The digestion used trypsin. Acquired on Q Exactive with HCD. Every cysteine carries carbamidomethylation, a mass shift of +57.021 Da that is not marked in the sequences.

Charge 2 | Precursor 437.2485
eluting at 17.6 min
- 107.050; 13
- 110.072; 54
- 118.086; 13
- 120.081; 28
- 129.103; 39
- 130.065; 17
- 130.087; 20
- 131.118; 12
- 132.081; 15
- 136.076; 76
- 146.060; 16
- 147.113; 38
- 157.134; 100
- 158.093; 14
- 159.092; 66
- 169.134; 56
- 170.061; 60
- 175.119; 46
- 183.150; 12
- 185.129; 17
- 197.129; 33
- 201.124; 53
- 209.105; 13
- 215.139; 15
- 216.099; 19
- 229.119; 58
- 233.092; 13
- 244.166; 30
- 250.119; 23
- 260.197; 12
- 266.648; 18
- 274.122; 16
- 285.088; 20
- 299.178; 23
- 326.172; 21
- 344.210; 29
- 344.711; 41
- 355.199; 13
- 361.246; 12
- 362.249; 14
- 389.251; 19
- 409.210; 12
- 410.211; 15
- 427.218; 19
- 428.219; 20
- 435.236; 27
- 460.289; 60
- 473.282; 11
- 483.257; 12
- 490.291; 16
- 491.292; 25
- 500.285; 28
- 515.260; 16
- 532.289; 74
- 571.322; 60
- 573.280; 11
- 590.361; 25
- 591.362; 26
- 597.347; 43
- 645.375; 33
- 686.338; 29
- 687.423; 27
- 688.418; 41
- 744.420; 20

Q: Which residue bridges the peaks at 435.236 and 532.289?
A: Difference 97.053, in line with proline (P) (residue mass 97.053).

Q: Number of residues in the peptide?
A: 7 amino acid residues.

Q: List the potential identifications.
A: VELPPYR
Reliability: strong
Lower-ranked matches: -

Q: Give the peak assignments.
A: 136.076 -> Imm-Y | 532.289 -> y(4) | 229.119 -> b(2) | 201.124 -> a(2) | 175.119 -> y(1) | 645.375 -> y(5) | 435.236 -> y(3) | 266.648 -> y(4)++ | 515.260 -> y(4)-NH3 | 158.093 -> y(1)-NH3

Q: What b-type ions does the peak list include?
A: b2.

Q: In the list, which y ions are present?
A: y1, y3, y4 and y5.